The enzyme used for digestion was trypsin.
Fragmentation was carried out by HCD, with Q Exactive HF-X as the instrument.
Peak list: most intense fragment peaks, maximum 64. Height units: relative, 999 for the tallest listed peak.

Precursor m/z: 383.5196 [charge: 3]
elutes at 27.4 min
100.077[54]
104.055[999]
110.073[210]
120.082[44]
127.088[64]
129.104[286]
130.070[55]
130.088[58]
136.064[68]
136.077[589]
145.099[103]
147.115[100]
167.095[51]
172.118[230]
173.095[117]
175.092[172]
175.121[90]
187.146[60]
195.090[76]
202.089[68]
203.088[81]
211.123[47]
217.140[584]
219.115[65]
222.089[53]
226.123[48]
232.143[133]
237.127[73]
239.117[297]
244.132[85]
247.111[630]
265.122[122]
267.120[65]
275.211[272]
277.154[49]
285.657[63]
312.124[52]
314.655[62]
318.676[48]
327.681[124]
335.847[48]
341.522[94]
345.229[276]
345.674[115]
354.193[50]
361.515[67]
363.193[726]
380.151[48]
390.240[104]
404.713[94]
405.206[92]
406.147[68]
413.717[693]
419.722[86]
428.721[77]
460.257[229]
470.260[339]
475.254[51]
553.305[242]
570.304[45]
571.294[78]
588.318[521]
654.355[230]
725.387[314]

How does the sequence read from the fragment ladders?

The precursor appears at m/z 383.5196 with charge 3+; its neutral mass is 1147.537 Da.

y fragments, read from the C-terminus, starting with one water and one proton (19.018):
y1 147.115: +128.097 = K
y2 275.211: +128.096 = K
y3 390.240: +115.029 = D
y4 553.305: +163.065 = Y
y5 654.355: +101.050 = T
y6 725.387: +71.032 = A
Remaining mass between the last y ion and MH+: 423.16 = residues not identified by this step

Putting the steps together: (423.16 Da)ATYDKK. This is not a full sequence.

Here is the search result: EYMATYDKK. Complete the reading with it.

423.16: EYM, 423.146 by calculation
Whole peptide: calculated 1147.522 Da, measured 1147.537.

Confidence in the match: secure, 99%
Ion assignments:
m/z 104.055: immonium M
m/z 136.077: immonium Y
m/z 725.387: y6
m/z 129.104: y1-H2O
m/z 275.211: y2
m/z 553.305: y4
m/z 654.355: y5
m/z 327.681: y5++
m/z 265.122: a2
m/z 390.240: y3
m/z 147.115: y1
m/z 428.721: y7++
m/z 406.147: b3-H2O
m/z 130.088: y1-NH3
m/z 354.193: y6-H2O++
m/z 277.154: y4++
m/z 318.676: y5-H2O++
m/z 380.151: internal TYD